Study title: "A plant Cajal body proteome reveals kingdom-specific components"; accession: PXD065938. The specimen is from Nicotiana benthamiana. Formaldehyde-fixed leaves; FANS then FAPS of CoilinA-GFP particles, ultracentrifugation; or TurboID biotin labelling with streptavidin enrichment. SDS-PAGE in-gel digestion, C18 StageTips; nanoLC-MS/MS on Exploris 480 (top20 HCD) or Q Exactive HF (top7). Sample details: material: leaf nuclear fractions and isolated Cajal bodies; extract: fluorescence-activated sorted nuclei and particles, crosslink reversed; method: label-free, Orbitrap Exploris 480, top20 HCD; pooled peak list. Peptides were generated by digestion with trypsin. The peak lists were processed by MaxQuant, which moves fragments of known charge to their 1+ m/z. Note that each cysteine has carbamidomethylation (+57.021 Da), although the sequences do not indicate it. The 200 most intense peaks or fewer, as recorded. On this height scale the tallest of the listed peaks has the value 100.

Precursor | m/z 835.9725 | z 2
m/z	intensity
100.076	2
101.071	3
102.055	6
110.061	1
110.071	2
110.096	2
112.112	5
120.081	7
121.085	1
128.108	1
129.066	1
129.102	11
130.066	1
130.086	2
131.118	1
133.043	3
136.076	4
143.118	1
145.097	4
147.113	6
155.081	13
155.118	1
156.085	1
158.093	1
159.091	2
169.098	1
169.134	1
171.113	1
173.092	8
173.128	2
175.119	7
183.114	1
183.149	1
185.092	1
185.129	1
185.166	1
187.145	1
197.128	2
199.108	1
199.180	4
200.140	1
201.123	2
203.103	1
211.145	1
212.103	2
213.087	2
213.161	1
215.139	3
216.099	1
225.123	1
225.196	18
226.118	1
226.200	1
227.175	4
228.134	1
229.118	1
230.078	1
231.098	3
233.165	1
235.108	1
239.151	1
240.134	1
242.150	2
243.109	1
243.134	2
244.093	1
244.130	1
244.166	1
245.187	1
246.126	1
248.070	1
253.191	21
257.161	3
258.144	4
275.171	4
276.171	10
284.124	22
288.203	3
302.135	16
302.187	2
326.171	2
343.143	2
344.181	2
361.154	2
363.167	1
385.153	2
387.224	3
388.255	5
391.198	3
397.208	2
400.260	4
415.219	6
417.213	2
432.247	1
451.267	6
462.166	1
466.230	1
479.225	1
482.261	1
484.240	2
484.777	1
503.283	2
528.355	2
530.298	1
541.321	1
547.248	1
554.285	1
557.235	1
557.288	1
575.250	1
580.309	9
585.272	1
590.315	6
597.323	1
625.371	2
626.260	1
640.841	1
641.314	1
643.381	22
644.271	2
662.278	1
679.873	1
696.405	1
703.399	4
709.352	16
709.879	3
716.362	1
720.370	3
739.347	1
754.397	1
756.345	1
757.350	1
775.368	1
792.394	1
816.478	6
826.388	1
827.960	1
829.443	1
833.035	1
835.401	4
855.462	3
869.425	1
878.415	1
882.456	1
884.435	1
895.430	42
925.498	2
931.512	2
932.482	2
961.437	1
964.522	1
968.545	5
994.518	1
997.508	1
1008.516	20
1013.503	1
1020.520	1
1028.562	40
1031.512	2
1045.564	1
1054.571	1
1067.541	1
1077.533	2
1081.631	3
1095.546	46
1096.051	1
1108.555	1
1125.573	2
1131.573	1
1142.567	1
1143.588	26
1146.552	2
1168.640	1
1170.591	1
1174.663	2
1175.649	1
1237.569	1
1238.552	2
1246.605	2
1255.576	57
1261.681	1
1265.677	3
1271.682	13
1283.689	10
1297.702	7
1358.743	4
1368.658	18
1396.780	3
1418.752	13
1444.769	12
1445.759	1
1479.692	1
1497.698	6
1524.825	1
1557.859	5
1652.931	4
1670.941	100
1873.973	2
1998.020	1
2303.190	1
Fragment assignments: 1670.941 is prec, 1028.562 is y9, 1143.588 is y10, 643.381 is b5, 253.191 is b2, 225.196 is a2, 1418.752 is y12, 1271.682 is y11, 129.102 is y1-H2O, 1283.689 is b11, 120.081 is Imm-F, 816.478 is y7, 147.113 is y1, 590.315 is y5, 112.112 is a1, 968.545 is b8, 388.255 is y3, 703.399 is y6, 400.260 is b3, 258.144 is y2-NH3, 275.171 is y2, 1081.631 is b9, 709.879 is y12^2, 855.462 is b7, 391.198 is FKD internal, 1265.677 is b11-H2O, 257.161 is y2-H2O, 1396.780 is b12, 101.071 is Imm-Q, 1125.573 is y10-H2O, 130.086 is y1-NH3, 503.283 is y4, 326.171 is PDI internal, 625.371 is b5-H2O, 931.512 is y8, 528.355 is b4, 641.314 is PDILSD internal, 226.200 is a2 M+1, 1524.825 is b13, 484.777 is b8^2, 541.321 is b9^2, 121.085 is Imm-F M+1
Assignment: (+26)-LLFKDPDILSDLQK (0.65)
Observed mass: 1669.930 Da